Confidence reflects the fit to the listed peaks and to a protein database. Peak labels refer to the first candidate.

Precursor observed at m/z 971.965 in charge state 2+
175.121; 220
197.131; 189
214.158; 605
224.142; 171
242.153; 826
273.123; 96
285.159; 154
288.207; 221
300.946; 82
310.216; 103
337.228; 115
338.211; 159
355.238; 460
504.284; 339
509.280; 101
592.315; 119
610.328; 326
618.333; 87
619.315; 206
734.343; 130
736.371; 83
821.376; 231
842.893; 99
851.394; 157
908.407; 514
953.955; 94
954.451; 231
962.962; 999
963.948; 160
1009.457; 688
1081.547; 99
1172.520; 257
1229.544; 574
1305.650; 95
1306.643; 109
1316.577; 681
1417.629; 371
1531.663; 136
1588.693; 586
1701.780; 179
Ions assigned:
- 175.121: y1+ +R
- 288.207: y2+ +L
- 504.284: y4+ +SE
- 619.315: y5+ +D
- 734.343: y6+ +D
- 821.376: y7+ +S
- 908.407: y8+ +S
- 1009.457: y9+ +T
- 1172.520: y10+ +Y
- 1229.544: y11+ +G
- 1316.577: y12+ +S
- 1417.629: y13+ +T
- 1531.663: y14+ +N
- 1588.693: y15+ +G
- 1701.780: y16+ +I
- 851.394: y16++
- 242.153: b2+ +QL
- 355.238: b3+ +I
- 224.142: b2-H2O+
- 337.228: b3-H2O+
- 338.211: b3-NH3+
- 509.280: b5-NH3+
- 610.328: b6-NH3+
- 214.158: a2+
- 962.962: precursor-H2O++
- 273.123: internal GNT
- 285.159: internal IGN
Shortlist:
1. QLIGNTSGYTSSDDSELR (confidence 0.99)
Elemental formula: C79H127N23O34; Bond coverage: 15 of 17; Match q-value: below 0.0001; Stretches of unproven order: Q1-L2, S15-E16

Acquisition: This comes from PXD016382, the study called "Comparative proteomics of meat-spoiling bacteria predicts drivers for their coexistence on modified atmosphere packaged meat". Conditions of this sample: material: bacterial cells; medium: meat simulation medium; time: exponential growth phase. Digestion protease: trypsin. The instrument was Q Exactive HF-X, and the fragmentation method was HCD.